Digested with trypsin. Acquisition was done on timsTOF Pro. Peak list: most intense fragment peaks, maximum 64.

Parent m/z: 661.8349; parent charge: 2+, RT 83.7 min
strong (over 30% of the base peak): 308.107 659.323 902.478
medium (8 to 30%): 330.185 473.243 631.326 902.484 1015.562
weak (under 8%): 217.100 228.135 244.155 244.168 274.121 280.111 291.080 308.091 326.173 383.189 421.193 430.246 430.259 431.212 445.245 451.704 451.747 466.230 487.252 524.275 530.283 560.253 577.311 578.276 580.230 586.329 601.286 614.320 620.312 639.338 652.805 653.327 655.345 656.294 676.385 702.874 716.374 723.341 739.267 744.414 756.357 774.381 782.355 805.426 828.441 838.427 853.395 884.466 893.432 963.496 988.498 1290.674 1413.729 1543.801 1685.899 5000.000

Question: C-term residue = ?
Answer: Lysine, i.e. K.

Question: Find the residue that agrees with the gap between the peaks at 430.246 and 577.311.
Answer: Gap of 147.065 observed, consistent with residue mass 147.068 for phenylalanine (F).

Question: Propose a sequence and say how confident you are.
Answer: FC[Carbamidomethyl]IPEVFWPK
Estimated probability: 0.99

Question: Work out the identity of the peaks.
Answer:
244.168,y_2
430.246,y_3
577.311,y_4
676.385,y_5
805.426,y_6
902.478,y_7
451.747,y_7(2+)
1015.562,y_8
308.107,b_2
421.193,b_3
893.432,b_7
330.185,y_5-17(2+)
884.466,y_7-18
280.111,a_2
653.327,parent-17(2+)
274.121,int. C[Carbamidomethyl]I
326.173,int. PEV
431.212,int. FWP
473.243,int. PEVF
659.323,int. PEVFW

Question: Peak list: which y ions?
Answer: y2, y3, y4, y5, y6, y7 and y8.

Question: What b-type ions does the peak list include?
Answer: b2, b3 and b7.